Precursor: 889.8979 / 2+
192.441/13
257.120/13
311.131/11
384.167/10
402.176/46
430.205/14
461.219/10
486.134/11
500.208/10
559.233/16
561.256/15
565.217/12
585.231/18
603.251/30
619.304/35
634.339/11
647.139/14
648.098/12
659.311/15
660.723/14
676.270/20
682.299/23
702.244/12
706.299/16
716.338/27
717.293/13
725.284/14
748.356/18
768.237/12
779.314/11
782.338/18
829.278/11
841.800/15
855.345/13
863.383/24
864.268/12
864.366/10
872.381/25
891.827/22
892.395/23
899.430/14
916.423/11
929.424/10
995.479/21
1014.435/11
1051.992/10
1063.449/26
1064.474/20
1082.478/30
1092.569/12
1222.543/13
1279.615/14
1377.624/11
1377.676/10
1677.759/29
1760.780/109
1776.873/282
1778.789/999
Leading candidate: THYSNIEAN(+0.98)ESEEVR (confidence 0.80); anything else (confidence 0.20)
Annotation: y5 (619.304); y6 (748.356); y7 (863.383); y9 (1063.449); y12 (1377.624); y14 (1677.759); b3 (402.176); b5 (603.251); b6 (716.338); b8 (916.423); b3-18 (384.167); b5-18 (585.231); b9-17 (1014.435); prec (1778.789)

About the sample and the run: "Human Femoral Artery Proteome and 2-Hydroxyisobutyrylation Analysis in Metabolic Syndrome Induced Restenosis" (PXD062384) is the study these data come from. Organism: Homo sapiens. Protease used: trypsin. MS used: timsTOF Pro. Charge deconvolution was applied to those fragments whose charge was readable.